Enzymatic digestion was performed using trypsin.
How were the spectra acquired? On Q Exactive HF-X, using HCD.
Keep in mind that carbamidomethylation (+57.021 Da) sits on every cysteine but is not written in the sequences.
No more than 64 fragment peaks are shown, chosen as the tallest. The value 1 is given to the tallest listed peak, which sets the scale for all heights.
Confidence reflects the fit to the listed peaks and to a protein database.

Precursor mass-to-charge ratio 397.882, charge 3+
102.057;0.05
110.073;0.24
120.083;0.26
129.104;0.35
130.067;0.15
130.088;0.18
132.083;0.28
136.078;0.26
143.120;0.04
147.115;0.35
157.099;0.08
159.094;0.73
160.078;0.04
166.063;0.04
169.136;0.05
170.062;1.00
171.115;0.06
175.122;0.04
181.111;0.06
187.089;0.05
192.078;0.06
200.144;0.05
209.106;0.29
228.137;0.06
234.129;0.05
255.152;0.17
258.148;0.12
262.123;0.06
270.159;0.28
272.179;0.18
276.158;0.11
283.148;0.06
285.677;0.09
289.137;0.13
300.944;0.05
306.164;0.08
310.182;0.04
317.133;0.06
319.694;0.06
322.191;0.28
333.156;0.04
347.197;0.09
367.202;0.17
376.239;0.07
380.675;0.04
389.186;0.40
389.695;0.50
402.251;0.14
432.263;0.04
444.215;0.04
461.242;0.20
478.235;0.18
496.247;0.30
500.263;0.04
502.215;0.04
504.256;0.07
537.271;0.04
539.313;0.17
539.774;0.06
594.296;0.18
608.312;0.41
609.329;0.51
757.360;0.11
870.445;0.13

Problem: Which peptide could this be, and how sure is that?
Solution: LAHLYGFNEK
Certainty: 99%

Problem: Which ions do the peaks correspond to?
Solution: 147.115 = y1, 129.104 = y1-H2O, 322.191 = b3, 136.078 = imm(Y), 120.083 = imm(F), 110.073 = imm(H), 594.296 = y5, 130.088 = y1-NH3, 130.067 = y2-NH3++, 870.445 = y7, 289.137 = y5-NH3++, 258.148 = y2-H2O, 757.360 = y6, 276.158 = y2, 504.256 = y8++, 539.774 = y9++, 102.057 = imm(E), 187.089 = y3-NH3++, 537.271 = y4

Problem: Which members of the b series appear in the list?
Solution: b3.

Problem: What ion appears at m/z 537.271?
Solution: The signal at m/z 537.271 is annotated y4: the last 4 residues (FNEK), charge 1+.

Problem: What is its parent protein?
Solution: UDP-N-acetylglucosamine 4-epimerase (CKN69_01945, A0A2R7ZYY4, Carnobacterium divergens), residues 154 to 163.

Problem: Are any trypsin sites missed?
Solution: There are none.